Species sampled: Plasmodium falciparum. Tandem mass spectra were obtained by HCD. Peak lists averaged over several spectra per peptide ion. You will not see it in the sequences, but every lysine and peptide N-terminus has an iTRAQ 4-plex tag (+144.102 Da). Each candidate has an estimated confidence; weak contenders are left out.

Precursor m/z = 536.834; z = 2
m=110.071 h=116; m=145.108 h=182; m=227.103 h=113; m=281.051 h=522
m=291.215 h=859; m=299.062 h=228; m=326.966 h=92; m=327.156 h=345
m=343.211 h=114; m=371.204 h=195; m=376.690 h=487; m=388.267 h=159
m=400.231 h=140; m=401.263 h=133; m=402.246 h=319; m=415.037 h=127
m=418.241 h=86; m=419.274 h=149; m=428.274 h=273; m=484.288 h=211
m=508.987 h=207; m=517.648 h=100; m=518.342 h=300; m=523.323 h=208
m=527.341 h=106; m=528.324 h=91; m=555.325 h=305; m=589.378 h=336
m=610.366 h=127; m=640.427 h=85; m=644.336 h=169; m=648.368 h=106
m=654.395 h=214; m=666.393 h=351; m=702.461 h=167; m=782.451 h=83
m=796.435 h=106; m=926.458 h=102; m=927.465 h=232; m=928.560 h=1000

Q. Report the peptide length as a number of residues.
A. 7 residues in total.

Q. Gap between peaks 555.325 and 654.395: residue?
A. Gap 99.070: valine (V), residue mass 99.068.

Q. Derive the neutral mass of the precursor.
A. Mass (neutral) 1071.653 Da, computed as (m/z − 1.00728) × 2.

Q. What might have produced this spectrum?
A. PELAVQK
ID confidence: confident, 99%

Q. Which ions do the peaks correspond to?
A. 291.215 (y1); 419.274 (y2); 518.342 (y3); 589.378 (y4); 702.461 (y5); 371.204 (b2); 484.288 (b3); 555.325 (b4); 654.395 (b5); 782.451 (b6); 401.263 (y2-18); 402.246 (y2-17); 343.211 (a2); 528.324 (precursor-17^2+); 145.108 (tag ion)

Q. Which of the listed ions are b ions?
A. b2, b3, b4, b5 and b6.